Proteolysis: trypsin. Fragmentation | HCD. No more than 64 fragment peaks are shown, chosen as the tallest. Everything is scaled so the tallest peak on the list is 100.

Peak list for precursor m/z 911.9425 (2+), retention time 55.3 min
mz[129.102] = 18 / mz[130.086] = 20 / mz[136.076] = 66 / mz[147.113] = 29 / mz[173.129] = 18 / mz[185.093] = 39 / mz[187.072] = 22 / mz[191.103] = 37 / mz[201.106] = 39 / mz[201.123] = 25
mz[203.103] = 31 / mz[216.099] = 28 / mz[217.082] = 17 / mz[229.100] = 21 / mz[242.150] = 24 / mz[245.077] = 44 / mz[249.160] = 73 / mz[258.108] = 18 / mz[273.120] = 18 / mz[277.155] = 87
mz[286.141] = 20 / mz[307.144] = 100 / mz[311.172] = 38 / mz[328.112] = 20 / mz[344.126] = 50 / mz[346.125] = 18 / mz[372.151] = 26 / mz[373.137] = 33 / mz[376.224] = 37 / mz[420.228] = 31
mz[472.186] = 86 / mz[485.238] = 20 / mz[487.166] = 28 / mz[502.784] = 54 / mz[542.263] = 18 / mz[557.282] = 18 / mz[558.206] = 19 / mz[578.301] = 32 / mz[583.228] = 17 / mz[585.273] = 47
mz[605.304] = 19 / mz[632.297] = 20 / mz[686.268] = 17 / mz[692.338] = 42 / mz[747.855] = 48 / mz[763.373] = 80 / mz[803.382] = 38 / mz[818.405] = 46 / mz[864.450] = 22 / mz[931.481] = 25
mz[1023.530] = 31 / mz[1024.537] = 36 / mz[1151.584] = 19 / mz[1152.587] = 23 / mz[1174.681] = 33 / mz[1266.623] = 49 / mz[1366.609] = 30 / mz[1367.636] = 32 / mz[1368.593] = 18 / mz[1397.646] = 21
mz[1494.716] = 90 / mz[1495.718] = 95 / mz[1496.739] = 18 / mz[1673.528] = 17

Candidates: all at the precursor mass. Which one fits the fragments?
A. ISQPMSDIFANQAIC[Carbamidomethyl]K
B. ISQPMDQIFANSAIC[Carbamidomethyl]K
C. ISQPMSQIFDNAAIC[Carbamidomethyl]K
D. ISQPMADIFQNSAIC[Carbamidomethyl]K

(B)
Count the b and y ions that match: 9 for A, 14 for B, 9 for C and 11 for D.

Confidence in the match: 90%
Peak labels: 129.102 = y1-H2O; 130.086 = y1-NH3; 147.113 = y1; 173.129 = a2; 201.123 = b2; 273.120 = int. ANS; 307.144 = y2; 311.172 = b3-H2O; 344.126 = int. PMD; 420.228 = y3; 472.186 = int. QPMD; 557.282 = b5; 578.301 = y5; 585.273 = int. PMDQI; 692.338 = y6; 747.855 = y13++; 763.373 = y7; 803.382 = y14-NH3++; 1023.530 = y9; 1024.537 = y9 M+1; 1151.584 = y10; 1152.587 = y10 M+1; 1266.623 = y11; 1397.646 = y12; 1494.716 = y13; 1495.718 = y13 M+1